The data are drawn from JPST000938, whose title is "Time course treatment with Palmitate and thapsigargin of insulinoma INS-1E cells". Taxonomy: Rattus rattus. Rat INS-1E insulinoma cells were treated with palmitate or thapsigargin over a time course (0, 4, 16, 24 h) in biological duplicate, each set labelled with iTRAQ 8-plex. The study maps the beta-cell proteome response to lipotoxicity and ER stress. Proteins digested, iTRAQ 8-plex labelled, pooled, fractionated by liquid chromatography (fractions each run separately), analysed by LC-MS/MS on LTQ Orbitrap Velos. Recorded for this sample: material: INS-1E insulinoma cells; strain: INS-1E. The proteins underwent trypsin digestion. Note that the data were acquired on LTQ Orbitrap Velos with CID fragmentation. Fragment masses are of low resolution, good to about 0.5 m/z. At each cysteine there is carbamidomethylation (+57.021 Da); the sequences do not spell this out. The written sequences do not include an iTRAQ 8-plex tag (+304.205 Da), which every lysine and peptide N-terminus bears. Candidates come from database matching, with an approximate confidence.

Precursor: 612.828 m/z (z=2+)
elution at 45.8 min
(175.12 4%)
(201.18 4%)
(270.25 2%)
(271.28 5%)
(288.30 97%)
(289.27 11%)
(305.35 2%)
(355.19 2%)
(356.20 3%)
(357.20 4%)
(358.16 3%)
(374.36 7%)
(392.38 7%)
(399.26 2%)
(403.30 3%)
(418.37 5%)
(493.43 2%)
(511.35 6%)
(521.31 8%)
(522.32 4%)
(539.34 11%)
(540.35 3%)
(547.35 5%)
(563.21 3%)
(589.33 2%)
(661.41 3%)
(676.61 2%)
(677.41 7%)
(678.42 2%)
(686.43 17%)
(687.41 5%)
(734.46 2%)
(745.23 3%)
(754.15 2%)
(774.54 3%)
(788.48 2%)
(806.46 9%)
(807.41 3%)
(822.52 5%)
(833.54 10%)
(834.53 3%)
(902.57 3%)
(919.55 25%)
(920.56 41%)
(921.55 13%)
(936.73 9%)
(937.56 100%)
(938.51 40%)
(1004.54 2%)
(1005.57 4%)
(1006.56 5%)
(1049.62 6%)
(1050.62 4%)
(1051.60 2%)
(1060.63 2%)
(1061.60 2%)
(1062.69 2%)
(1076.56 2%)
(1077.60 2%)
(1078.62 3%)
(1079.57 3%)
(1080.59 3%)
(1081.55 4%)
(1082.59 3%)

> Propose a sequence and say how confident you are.
1. SFPGEDIR | 98%

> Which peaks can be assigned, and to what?
175.12 -> y1, 288.30 -> y2, 403.30 -> y3, 686.43 -> y6, 833.54 -> y7, 392.38 -> b1, 539.34 -> b2, 822.52 -> b5, 937.56 -> b6, 1050.62 -> b7, 270.25 -> y2-H2O, 271.28 -> y2-NH3, 521.31 -> b2-H2O, 919.55 -> b6-H2O, 511.35 -> a2, 540.35 -> b2 13C, 687.41 -> y6 13C, 834.53 -> y7 13C, 938.51 -> b6 13C, 1051.60 -> b7 13C

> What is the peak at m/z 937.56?
The peak at m/z 937.56 comes from b6, that is, the first 6 residues (SFPGED), charge 1+.